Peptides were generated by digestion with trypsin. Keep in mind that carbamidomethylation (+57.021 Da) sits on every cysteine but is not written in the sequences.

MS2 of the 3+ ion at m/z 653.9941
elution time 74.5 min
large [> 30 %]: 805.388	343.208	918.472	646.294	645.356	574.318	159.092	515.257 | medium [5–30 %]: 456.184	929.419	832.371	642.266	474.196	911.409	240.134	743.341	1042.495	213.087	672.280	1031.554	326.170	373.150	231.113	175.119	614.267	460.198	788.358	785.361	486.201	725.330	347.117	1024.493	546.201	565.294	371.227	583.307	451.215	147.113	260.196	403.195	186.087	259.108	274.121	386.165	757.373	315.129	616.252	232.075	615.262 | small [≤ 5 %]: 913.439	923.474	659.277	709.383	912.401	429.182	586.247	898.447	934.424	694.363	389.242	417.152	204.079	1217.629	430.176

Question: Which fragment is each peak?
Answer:
| m/z | ion |
|---|---|
| 147.113 | y1 |
| 159.092 | imm(W) |
| 186.087 | int. GQ |
| 204.079 | int. CA-28 |
| 213.087 | int. PD |
| 232.075 | int. CA |
| 240.134 | b2-18 |
| 260.196 | y2 |
| 274.121 | int. IC |
| 315.129 | int. GQE |
| 326.170 | int. PDI |
| 347.117 | int. CW |
| 371.227 | y3-18 |
| 386.165 | int. AGQE |
| 389.242 | y3 |
| 403.195 | y7^2+ |
| 417.152 | int. CAGQ |
| 460.198 | int. ICW |
| 486.201 | int. PDIC |
| 565.294 | b5-18 |
| 574.318 | y5 |
| 583.307 | b5 |
| 645.356 | y6 |
| 672.280 | int. PDICW |
| 725.330 | b6-18 |
| 743.341 | b6 |
| 785.361 | int. PDICWL |
| 788.358 | y7-17 |
| 805.388 | y7 |
| 911.409 | b7-18 |
| 912.401 | b7-17 |
| 918.472 | y8 |
| 929.419 | b7 |
| 1024.493 | b8-18 |
| 1031.554 | y9 |
| 1042.495 | b8 |
| 1217.629 | y10 |

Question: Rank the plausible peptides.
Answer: EKPDICWLLCAGQELK - secure, 99%

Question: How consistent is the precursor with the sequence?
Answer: Theoretical m/z 653.9937; mass error +0.5 ppm.